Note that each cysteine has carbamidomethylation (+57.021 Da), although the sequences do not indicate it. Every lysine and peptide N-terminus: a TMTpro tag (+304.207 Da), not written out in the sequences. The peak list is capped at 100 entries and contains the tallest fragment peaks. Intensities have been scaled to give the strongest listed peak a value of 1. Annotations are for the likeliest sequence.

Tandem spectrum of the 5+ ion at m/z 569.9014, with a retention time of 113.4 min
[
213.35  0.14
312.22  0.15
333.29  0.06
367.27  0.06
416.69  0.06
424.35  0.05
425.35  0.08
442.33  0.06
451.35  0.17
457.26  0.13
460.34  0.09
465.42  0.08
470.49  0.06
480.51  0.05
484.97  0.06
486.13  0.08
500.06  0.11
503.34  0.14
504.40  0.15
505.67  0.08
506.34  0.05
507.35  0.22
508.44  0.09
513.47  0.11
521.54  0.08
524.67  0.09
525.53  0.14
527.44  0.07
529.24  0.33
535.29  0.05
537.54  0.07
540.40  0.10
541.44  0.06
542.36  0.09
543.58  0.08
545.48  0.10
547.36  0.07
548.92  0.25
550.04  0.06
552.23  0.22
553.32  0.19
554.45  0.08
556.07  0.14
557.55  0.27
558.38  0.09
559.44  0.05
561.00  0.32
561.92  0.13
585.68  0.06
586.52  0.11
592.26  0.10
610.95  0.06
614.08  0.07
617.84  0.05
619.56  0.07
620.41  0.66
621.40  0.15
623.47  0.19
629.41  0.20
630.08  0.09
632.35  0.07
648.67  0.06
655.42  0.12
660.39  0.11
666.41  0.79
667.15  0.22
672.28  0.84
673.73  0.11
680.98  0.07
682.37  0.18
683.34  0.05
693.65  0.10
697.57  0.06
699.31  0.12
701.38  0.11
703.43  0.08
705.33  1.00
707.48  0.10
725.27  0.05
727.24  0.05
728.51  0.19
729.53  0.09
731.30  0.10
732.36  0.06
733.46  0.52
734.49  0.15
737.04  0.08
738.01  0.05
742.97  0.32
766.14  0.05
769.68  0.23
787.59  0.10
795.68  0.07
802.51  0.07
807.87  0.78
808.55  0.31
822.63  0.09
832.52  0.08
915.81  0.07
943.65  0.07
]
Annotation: 213.35 y3 2+, 312.22 y2, 425.35 y3, 507.35 b2, 508.44 b2 isotope, 540.40 y4, 620.41 b3, 621.40 b3 isotope, 655.42 y5, 672.28 y16 3+, 697.57 y11 2+, 705.33 y17 3+, 733.46 b4, 734.49 b4 isotope, 742.97 y18 3+, 795.68 b11 2+, 807.87 b18 3+, 822.63 y13 2+, 832.52 b5
Leading candidate: MALLVQELLHHQWDTADDIHR
Confidence: 0.98
Chemical formula: C120[13C]7H198N34[15N]2O36S
Monoisotopic mass: 2844.4666 Da
Share of listed intensity explained: 37%
Bonds covered: 11 of 20

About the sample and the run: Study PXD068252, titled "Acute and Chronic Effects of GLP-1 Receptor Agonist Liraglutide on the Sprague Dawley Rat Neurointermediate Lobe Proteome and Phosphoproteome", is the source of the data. Sample origin: Rattus norvegicus. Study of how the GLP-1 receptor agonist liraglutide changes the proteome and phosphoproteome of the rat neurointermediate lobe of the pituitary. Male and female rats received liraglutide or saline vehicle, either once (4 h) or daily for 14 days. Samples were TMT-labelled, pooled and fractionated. Conditions of this sample: material: neurointermediate lobe of pituitary; strain: Sprague Dawley; fraction: 12. Enzymatic digestion was performed using trypsin. Measured on Orbitrap Fusion Lumos (CID). Fragment tolerance: 0.5 m/z.